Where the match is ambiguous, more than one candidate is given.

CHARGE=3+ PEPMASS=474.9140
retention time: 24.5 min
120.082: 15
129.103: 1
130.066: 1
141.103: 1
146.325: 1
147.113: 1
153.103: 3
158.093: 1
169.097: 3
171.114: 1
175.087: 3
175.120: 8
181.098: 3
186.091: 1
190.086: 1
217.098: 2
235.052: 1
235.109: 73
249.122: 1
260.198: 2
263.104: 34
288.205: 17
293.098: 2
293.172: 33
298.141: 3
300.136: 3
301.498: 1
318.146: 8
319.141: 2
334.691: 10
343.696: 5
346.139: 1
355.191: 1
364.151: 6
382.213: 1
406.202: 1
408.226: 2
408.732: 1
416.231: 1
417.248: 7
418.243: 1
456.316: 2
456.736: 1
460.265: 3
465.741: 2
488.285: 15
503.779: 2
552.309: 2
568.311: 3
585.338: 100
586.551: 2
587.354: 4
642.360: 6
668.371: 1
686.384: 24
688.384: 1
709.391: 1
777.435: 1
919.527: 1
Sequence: GDFPSPIH[+57.0215]VSGPR - low, 40%
Precursor neutral mass: 1421.720 Da
Explained peaks: {"120.08": "imm. F", "158.09": "y1-NH3", "175.12": "y1", "355.19": "y6 2+", "416.23": "y4", "460.27": "y8 2+", "503.78": "y9 2+", "552.31": "y10 2+", "709.39": "y6", "919.53": "y8"}

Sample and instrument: Sample species: Homo sapiens. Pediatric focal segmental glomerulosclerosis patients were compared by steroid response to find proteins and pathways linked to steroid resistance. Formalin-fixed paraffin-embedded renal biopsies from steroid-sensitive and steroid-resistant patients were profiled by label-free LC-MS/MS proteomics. The sample: material: kidney biopsy, formalin-fixed paraffin-embedded; clinical group: focal segmental glomerulosclerosis (children). Peptides were generated by digestion with trypsin. Spectra were recorded on Q Exactive HF using HCD fragmentation.